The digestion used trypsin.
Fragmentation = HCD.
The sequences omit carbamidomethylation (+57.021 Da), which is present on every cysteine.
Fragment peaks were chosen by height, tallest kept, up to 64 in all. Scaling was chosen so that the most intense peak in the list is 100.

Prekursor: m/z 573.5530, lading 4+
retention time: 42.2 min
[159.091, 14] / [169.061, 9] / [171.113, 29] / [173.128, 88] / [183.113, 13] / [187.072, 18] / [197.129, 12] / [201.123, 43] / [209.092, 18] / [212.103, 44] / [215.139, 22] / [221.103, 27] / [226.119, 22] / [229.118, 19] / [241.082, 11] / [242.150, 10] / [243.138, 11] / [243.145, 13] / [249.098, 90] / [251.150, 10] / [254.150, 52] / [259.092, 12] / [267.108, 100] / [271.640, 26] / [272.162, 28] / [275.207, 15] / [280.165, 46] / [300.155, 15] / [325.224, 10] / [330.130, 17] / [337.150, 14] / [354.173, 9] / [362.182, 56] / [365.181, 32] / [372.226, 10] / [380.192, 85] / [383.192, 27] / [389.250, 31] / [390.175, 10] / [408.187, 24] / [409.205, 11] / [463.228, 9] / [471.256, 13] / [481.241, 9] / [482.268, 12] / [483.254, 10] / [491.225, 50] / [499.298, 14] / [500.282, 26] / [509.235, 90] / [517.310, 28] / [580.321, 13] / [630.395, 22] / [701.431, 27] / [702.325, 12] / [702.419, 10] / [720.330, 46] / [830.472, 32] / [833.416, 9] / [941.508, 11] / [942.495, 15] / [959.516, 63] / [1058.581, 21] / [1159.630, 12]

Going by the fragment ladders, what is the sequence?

The precursor at m/z 573.5530, charge 4+, has a neutral mass of 2290.183 Da.

y series from the C-terminal end, starting value H2O + H+ (19.018):
y2 275.207: +256.189 = maybe K + K
y3 389.250: +114.043 = N
y4 517.310: +128.060 = Q
y5 630.395: +113.085 = L/I
y6 701.431: +71.036 = A
y7 830.472: +129.041 = E
y8 959.516: +129.044 = E
y9 1058.581: +99.065 = V
y10 1159.630: +101.049 = T
MH+ exceeds the last y ion by 1131.56, corresponding to a gap, left open

b ladder from the N-terminus, baseline proton = 1.007:
b2 267.108: +266.101 = maybe E + H; order not shown
b3 380.192: +113.084 = L/I
b4 509.235: +129.043 = E
b6 720.330: +211.095 = maybe N + P; order not shown
b7 833.416: +113.086 = L/I

Across the two ladders, b 833.416 to the complement of y 1159.630: 299.15 = maybe L/I + W; order not shown

Sequence with mass gaps: {266.101}LE{211.095}L{299.15}TVEEALQN{256.189}. Read L as L or I.

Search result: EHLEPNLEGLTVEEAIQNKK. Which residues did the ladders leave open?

EH weighs 266.102, for the gap of 266.101.
PN weighs 211.096, for the gap of 211.095.
EGL weighs 299.148, for the gap of 299.15.
KK weighs 256.190, for the gap of 256.189.
Calculated mass 2290.180 Da; observed 2290.183 Da.

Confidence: 0.99
Peaks accounted for:
* 267.108 = b_2
* 249.098 = b_2-H2O
* 509.235 = b_4
* 173.128 = TV-CO internal
* 380.192 = b_3
* 959.516 = y_8
* 362.182 = b_3-H2O
* 254.150 = GLT-H2O internal
* 491.225 = b_4-H2O
* 720.330 = b_6
* 212.103 = PN internal
* 201.123 = TV internal
* 830.472 = y_7
* 389.250 = y_3
* 171.113 = GL internal
* 517.310 = y_4
* 272.162 = GLT internal
* 701.431 = y_6
* 500.282 = y_4-NH3
* 630.395 = y_5
* 215.139 = LT internal
* 1058.581 = y_9
* 229.118 = VE internal
* 187.072 = EG internal
* 330.130 = EEA internal
* 275.207 = y_2
* 300.155 = LEG internal
* 942.495 = y_8-NH3
* 499.298 = y_4-H2O
* 183.113 = TV-H2O internal
* 580.321 = y_10^2
* 243.145 = NK internal
* 471.256 = y_8-H2O^2
* 1159.630 = y_10
* 702.325 = b_6-H2O
* 197.129 = LT-H2O internal
* 259.092 = EE internal
* 941.508 = y_8-H2O
* 241.082 = EE-H2O internal
* 251.150 = HL internal
* 242.150 = IQ internal
* 372.226 = y_3-NH3
* 481.241 = a_4
* 833.416 = b_7
* 169.061 = EG-H2O internal